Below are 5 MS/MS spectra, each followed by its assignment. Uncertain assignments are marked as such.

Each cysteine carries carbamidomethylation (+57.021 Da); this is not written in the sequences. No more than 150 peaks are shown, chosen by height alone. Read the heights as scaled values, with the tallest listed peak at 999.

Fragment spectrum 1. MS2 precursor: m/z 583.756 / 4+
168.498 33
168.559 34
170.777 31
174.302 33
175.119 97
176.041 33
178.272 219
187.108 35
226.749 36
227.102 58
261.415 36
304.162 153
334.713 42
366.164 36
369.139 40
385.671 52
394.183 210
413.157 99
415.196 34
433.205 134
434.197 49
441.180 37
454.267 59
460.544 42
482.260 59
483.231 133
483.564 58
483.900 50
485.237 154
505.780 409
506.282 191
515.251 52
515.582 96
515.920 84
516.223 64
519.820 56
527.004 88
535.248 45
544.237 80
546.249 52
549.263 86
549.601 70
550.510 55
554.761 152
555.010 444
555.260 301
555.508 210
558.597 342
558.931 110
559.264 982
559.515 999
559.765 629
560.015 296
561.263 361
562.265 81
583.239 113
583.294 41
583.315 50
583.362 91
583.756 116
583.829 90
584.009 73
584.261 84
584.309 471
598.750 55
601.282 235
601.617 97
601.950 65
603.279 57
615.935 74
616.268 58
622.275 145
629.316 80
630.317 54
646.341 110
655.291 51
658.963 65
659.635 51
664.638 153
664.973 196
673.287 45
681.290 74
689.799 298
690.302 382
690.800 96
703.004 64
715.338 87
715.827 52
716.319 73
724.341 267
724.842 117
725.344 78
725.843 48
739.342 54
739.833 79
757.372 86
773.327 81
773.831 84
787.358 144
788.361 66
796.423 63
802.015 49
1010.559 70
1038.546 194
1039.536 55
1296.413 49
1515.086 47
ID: unidentified

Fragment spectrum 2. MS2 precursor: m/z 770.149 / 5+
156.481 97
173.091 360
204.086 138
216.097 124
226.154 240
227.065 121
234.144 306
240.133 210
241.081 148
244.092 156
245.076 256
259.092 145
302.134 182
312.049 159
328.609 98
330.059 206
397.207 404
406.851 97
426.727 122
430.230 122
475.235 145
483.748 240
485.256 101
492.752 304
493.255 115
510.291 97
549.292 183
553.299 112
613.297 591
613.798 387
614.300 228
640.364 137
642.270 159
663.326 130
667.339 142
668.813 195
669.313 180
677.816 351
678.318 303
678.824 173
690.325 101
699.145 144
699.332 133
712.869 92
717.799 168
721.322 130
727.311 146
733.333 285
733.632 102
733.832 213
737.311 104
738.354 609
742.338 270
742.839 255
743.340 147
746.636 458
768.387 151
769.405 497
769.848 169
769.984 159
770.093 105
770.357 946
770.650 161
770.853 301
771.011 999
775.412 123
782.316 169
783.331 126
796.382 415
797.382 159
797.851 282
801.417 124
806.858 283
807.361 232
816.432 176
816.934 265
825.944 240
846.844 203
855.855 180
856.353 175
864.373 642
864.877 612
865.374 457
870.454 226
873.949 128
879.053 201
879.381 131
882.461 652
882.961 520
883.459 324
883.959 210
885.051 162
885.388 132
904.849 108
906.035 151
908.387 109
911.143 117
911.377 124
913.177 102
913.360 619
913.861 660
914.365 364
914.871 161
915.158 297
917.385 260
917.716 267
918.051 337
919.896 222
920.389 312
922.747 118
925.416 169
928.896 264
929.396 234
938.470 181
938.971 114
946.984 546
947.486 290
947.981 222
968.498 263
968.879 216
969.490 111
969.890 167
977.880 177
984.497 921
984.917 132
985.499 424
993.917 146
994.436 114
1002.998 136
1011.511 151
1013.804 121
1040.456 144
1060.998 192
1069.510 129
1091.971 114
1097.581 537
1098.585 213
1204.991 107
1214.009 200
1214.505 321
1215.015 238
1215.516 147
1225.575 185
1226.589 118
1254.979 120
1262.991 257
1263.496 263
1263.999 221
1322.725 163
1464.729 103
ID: TAEKPLETNLPKPETNEEDEEEGS[Phospho]MSENKIYSK
Confidence: 90%
Not ruled out: TAEKPLETNLPKPETNEEDEEEGSMS[Phospho]ENKIYSK (prob. 5%)
Matched intensity: 62%
Fragment annotation, taking the likeliest candidate: 173.091 b(2) | 216.097 internal-TN | 226.154 internal-KP | 227.065 internal-ED-H2O | 234.144 y(2) | 241.081 internal-EE-H2O | 244.092 internal-NE | 245.076 internal-ED | 259.092 internal-EE | 302.134 b(3) | 397.207 y(3) | 426.727 b(8)-H2O^2 | 430.230 b(4) | 483.748 b(9)-H2O^2 | 492.752 b(9)^2 | 493.255 b(9)^2 iso1 | 510.291 y(4) | 549.292 b(10)^2 | 553.299 internal-PKPET | 613.297 y(11)-H3PO4^2 | 613.798 y(11)-H3PO4^2 iso1 | 614.300 y(11)-H3PO4^2 iso2 | 640.364 b(6) | 667.339 internal-PKPETN | 677.816 y(12)-H3PO4^2 | 678.318 y(12)-H3PO4^2 iso1 | 678.824 y(12)-H3PO4^2 iso2 | 717.799 y(12)-H2O^2 | 742.338 y(13)-H3PO4^2 | 742.839 y(13)-H3PO4^2 iso1 | 743.340 y(13)-H3PO4^2 iso2 | 782.316 y(13)-H2O^2 | 806.858 y(14)-H3PO4^2 | 807.361 y(14)-H3PO4^2 iso1 | 816.432 b(15)-H2O^2 | 816.934 b(15)-NH3^2 | 846.844 y(14)-H2O^2 | 855.855 y(14)^2 | 856.353 y(14)^2 iso1 | 864.373 y(15)-H3PO4^2 | 864.877 y(15)-H3PO4^2 iso1 | 865.374 y(15)-H3PO4^2 iso2 | 870.454 b(8) | 873.949 b(16)-NH3^2 | 882.461 b(16)^2 | 882.961 b(16)^2 iso1 | 883.459 b(16)^2 iso2 | 883.959 b(16)^2 iso3 | 904.849 y(15)-NH3^2 | 913.360 y(15)^2 | 913.861 y(15)^2 iso1 | 914.365 y(15)^2 iso2 | 914.871 y(15)^2 iso3 | 917.385 y(23)^3 | 917.716 y(23)^3 iso1 | 918.051 y(23)^3 iso2 | 928.896 y(16)-H3PO4^2 | 929.396 y(16)-H3PO4^2 iso1 | 938.470 b(17)-NH3^2 | 938.971 b(17)-NH3^2 iso1 | 946.984 b(17)^2 | 947.486 b(17)^2 iso1 | 947.981 b(17)^2 iso2 | 968.498 y(8) | 968.879 y(16)-H2O^2 | 969.490 y(8) iso1 | 977.880 y(16)^2 | 984.497 b(9) | 985.499 b(9) iso1 | 1002.998 b(18)-NH3^2 | 1011.511 b(18)^2 | 1097.581 b(10) | 1098.585 b(10) iso1 | 1214.009 y(21)-H3PO4^2 | 1214.505 y(21)-H3PO4^2 iso1 | 1215.015 y(21)-H3PO4^2 iso2 | 1215.516 y(21)-H3PO4^2 iso3 | 1262.991 y(21)^2 | 1263.496 y(21)^2 iso1 | 1263.999 y(21)^2 iso2 | 1322.725 b(12)

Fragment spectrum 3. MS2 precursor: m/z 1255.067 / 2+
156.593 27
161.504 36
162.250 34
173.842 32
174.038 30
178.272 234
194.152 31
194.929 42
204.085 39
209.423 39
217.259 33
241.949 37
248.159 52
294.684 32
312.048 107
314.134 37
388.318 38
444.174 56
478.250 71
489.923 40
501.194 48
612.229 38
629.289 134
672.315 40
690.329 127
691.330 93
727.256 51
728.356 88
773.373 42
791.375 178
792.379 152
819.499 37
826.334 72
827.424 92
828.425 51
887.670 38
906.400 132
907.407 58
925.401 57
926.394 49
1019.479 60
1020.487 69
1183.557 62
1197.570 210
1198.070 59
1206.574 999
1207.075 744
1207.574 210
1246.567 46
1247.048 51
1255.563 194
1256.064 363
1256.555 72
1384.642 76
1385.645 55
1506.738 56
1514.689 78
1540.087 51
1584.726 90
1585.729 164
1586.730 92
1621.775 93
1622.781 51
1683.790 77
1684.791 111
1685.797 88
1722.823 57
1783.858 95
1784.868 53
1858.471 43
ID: SGES[Phospho]TGKVVAETTYIDTPDTETK
Confidence: 35%
Not ruled out: S[Phospho]GESTGKVVAETTYIDTPDTETK (prob. 30%); SGEST[Phospho]GKVVAETTYIDTPDTETK (prob. 30%)
Fragment annotation, taking the likeliest candidate: 248.159 y(2) | 314.134 internal-DTP | 444.174 b(5)-H3PO4 | 478.250 y(4) | 501.194 b(6)-H3PO4 | 629.289 b(7)-H3PO4 | 672.315 y(6)-H2O | 690.329 y(6) | 691.330 y(6) iso1 | 727.256 b(7) | 728.356 b(8)-H3PO4 | 773.373 y(7)-H2O | 791.375 y(7) | 792.379 y(7) iso1 | 826.334 b(8) | 827.424 b(9)-H3PO4 | 828.425 b(9)-H3PO4 iso1 | 906.400 y(8) | 907.407 y(8) iso1 | 925.401 b(9) | 926.394 b(9) iso1 | 1019.479 y(9) | 1020.487 y(9) iso1 | 1384.642 y(12) | 1385.645 y(12) iso1 | 1584.726 y(14) | 1585.729 y(14) iso1 | 1586.730 y(14) iso2 | 1683.790 y(15) | 1684.791 y(15) iso1 | 1685.797 y(15) iso2

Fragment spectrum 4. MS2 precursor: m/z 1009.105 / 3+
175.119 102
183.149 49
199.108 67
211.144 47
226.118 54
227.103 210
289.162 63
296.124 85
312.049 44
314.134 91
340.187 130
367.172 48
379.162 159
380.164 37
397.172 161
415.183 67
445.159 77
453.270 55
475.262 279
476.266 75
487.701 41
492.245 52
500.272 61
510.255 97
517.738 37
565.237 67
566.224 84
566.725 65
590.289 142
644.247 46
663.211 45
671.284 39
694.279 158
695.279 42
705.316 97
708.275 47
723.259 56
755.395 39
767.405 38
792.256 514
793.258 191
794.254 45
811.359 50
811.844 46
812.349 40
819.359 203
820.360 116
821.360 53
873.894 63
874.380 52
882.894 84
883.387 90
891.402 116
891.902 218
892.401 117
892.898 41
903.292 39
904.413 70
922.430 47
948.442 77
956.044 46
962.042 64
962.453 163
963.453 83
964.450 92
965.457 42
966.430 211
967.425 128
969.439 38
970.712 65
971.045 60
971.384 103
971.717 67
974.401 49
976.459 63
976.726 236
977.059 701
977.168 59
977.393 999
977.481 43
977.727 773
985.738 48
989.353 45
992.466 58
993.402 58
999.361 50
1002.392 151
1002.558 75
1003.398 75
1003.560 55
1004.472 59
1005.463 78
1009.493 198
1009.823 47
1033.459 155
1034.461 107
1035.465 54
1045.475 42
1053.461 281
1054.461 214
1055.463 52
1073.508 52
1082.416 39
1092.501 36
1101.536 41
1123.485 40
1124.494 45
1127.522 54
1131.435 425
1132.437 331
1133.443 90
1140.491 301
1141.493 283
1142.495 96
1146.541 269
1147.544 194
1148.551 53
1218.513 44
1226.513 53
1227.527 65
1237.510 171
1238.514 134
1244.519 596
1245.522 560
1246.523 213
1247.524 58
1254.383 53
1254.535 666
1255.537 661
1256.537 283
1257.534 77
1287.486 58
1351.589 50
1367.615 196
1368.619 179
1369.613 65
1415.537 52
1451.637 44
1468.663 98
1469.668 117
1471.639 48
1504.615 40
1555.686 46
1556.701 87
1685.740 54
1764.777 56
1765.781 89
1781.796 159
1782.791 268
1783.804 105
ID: AASHS[Phospho]EEPLELPESTINSSFNDDSVNR
Confidence: 80%
Not ruled out: AAS[Phospho]HSEEPLELPESTINSSFNDDSVNR (prob. 15%)
Fragment annotation, taking the likeliest candidate: 175.119 y(1) | 183.149 internal-PL-CO | 199.108 internal-EP-CO | 211.144 internal-PL | 227.103 internal-EP | 289.162 y(2) | 296.124 internal-PES-H2O | 314.134 internal-PES | 340.187 internal-EPL | 367.172 b(4) | 415.183 internal-PEST | 445.159 b(8)^2 | 453.270 internal-PLEL | 475.262 y(4) | 476.266 y(4) iso1 | 565.237 b(6)-H3PO4 | 566.224 b(10)^2 | 566.725 b(10)^2 iso1 | 590.289 y(5) | 663.211 b(6) | 671.284 b(12)^2 | 694.279 b(7)-H3PO4 | 695.279 b(7)-H3PO4 iso1 | 705.316 y(6) | 792.256 b(7) | 793.258 b(7) iso1 | 794.254 b(7) iso2 | 819.359 y(7) | 820.360 y(7) iso1 | 821.360 y(7) iso2 | 882.894 y(16)-NH3^2 | 883.387 y(16)-NH3^2 iso1 | 891.402 y(16)^2 | 891.902 y(16)^2 iso1 | 892.401 y(16)^2 iso2 | 892.898 y(16)^2 iso3 | 904.413 b(9)-H3PO4 | 966.430 y(8) | 967.425 y(8) iso1 | 974.401 a(9) | 1002.392 b(9) | 1003.398 b(9) iso1 | 1033.459 b(10)-H3PO4 | 1034.461 b(10)-H3PO4 iso1 | 1035.465 b(10)-H3PO4 iso2 | 1053.461 y(9) | 1054.461 y(9) iso1 | 1055.463 y(9) iso2 | 1131.435 b(10) | 1132.437 b(10) iso1 | 1133.443 b(10) iso2 | 1140.491 y(10) | 1141.493 y(10) iso1 | 1142.495 y(10) iso2 | 1146.541 b(11)-H3PO4 | 1147.544 b(11)-H3PO4 iso1 | 1148.551 b(11)-H3PO4 iso2 | 1218.513 b(22)^2 | 1226.513 b(11)-H2O | 1227.527 b(11)-H2O iso1 | 1237.510 y(11)-NH3 | 1238.514 y(11)-NH3 iso1 | 1244.519 b(11) | 1245.522 b(11) iso1 | 1246.523 b(11) iso2 | 1247.524 b(11) iso3 | 1254.535 y(11) | 1255.537 y(11) iso1 | 1256.537 y(11) iso2 | 1257.534 y(11) iso3 | 1367.615 y(12) | 1368.619 y(12) iso1 | 1369.613 y(12) iso2 | 1451.637 y(13)-NH3 | 1468.663 y(13) | 1469.668 y(13) iso1 | 1555.686 y(14) | 1556.701 y(14) iso1 | 1764.777 y(16)-NH3 | 1765.781 y(16)-NH3 iso1 | 1781.796 y(16) | 1782.791 y(16) iso1 | 1783.804 y(16) iso2

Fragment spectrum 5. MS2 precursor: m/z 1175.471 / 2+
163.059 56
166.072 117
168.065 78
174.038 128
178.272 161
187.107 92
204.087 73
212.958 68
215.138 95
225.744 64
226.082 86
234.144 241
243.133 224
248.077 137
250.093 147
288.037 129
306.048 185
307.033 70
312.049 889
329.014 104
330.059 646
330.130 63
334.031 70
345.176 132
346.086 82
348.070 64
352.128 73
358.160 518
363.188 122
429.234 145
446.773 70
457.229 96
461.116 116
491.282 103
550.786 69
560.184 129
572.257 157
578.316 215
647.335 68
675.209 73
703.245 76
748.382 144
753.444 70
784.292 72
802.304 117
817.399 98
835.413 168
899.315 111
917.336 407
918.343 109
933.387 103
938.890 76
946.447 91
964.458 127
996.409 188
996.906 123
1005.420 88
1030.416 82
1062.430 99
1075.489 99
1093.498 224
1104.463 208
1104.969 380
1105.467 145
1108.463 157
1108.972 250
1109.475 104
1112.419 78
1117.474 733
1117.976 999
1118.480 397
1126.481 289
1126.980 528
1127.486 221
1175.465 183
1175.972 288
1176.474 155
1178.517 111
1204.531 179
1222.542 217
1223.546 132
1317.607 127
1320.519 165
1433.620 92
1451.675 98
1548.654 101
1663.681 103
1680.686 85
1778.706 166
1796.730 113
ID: LEDVDDDDIEEESTS[Phospho]SKESK
Confidence: 85%
Not ruled out: LEDVDDDDIEEESTSS[Phospho]KESK (prob. 5%)
Matched intensity: 44%
Fragment annotation, taking the likeliest candidate: 215.138 a(2) | 234.144 y(2) | 243.133 b(2) | 330.130 internal-DVD | 345.176 y(3)-H2O | 346.086 internal-DDD | 358.160 b(3) | 363.188 y(3) | 429.234 a(4) | 457.229 b(4) | 461.116 internal-DDDD | 491.282 y(4) | 572.257 b(5) | 578.316 y(5) | 647.335 y(6)-H3PO4 | 748.382 y(7)-H3PO4 | 784.292 b(7)-H2O | 802.304 b(7) | 835.413 y(8)-H3PO4 | 899.315 b(8)-H2O | 917.336 b(8) | 918.343 b(8) iso1 | 933.387 y(8) | 964.458 y(9)-H3PO4 | 1005.420 y(18)-H3PO4^2 | 1030.416 b(9) | 1062.430 y(9) | 1093.498 y(10)-H3PO4 | 1126.481 precursor-H3PO4^2 | 1126.980 precursor-H3PO4^2 iso1 | 1127.486 precursor-H3PO4^2 iso2 | 1175.465 precursor^2 | 1175.972 precursor^2 iso1 | 1176.474 precursor^2 iso2 | 1222.542 y(11)-H3PO4 | 1223.546 y(11)-H3PO4 iso1 | 1320.519 y(11) | 1433.620 y(12) | 1548.654 y(13) | 1663.681 y(14) | 1680.686 y(15)-H3PO4 | 1778.706 y(15)

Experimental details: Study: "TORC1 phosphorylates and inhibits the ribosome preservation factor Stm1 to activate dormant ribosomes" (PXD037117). The study's record names Saccharomyces cerevisiae and Homo sapiens. Spectra from Orbitrap Fusion Lumos.